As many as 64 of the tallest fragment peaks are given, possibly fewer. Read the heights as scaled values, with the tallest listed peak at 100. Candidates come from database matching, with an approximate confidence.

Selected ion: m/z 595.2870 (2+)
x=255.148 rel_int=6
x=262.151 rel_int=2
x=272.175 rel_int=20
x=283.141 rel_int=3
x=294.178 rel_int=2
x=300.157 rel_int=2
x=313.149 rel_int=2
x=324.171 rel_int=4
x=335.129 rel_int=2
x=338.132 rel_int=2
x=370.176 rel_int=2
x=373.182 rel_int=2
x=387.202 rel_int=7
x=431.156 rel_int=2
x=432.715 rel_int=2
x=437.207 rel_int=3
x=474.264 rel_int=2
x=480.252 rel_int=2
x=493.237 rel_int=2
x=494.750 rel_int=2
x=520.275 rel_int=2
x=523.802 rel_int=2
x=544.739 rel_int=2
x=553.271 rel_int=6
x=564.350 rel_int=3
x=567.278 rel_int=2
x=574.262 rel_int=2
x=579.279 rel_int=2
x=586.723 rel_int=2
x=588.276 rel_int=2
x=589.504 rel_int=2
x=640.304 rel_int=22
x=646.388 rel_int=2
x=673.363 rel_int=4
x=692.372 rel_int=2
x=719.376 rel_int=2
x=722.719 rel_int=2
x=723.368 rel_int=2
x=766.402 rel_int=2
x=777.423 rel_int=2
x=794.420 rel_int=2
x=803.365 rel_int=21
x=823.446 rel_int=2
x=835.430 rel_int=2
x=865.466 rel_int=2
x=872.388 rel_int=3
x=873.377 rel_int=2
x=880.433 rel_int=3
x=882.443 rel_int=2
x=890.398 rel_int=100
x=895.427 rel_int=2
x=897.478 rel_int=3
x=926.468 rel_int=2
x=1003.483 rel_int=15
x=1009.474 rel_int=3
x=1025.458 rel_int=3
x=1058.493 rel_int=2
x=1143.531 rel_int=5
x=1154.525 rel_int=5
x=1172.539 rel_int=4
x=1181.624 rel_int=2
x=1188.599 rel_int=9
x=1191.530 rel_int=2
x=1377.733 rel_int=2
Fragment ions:
- y2, 262.15
- a2, 272.18
- internal SYS, 338.13
- y3-NH3, 373.18
- b3, 387.20
- y8-H2O 2+, 493.24
- y4, 553.27
- y5, 640.30
- y6, 803.37
- y7-H2O, 872.39
- y7-NH3, 873.38
- y7, 890.40
- y8, 1003.48
ID: WLSYSYQSR
How sure: high
Alternatives: -
Modifications: none
Formula: C55H76N14O16
Monoisotopic mass: 1188.5564 Da
Error: +2.6 ppm
Bonds covered: 6 of 8
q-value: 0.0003
From protein: Splicing factor 3B subunit 3 (Sf3b3, Q921M3)
Protein's organism: Mus musculus
Observed mass: 1188.559 Da
Specificity: one end was not made by the enzyme
Order not shown by the fragments: Y6-Q7, S8-R9

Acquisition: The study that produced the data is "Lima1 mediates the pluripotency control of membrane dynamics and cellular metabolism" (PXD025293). The sample analysed here came from Mus musculus. Recorded for this sample: treatment: proximity-dependent biotinylation of Lima1 interactors; extract: anti-biotin antibody enrichment of biotinylated peptides. The protease used was trypsin. Spectra were acquired on timsTOF Pro. Processing: isotope clusters collapsed and converted to charge 1; other peaks left as measured.